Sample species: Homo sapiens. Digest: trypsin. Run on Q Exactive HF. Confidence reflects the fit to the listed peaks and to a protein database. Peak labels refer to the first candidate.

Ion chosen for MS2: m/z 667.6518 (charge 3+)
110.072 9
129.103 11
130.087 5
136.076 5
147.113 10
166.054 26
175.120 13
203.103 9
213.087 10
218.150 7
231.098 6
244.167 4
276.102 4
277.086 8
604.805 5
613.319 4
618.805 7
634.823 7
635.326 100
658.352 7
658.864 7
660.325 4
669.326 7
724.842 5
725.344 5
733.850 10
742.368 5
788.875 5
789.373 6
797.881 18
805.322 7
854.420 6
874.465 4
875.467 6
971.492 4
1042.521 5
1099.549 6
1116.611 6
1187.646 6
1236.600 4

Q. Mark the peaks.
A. 166.054 (y1) | 231.098 (b2) | 971.492 (b8) | 1042.521 (b9) | 1099.549 (b10) | 1236.600 (b11) | 618.805 (b11^2+) | 669.326 (b12^2+) | 733.850 (b13^2+) | 797.881 (b14^2+) | 854.420 (b15^2+) | 276.102 (y2-18) | 277.086 (y2-17) | 213.087 (b2-18) | 660.325 (b12-18^2+) | 724.842 (b13-18^2+) | 788.875 (b14-18^2+) | 789.373 (b14-17^2+) | 203.103 (a2) | 110.072 (imm H) | 725.344 (b13-18^2+ isotope)

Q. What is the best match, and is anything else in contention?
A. TEELNREVAGHTEQLQM[Oxidation]
ID confidence: 99%
Lower-ranked matches: none

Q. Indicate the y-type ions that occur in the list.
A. y1.

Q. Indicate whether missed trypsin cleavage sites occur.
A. The chain stayed uncut after R6, which makes 1.

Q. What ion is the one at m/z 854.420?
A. The ion at m/z 854.420 is b15^2+, corresponding to the first 15 residues (TEELNREVAGHTEQL), charge 2+.

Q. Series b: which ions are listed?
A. b2, b8, b9, b10, b11, b12, b13, b14 and b15.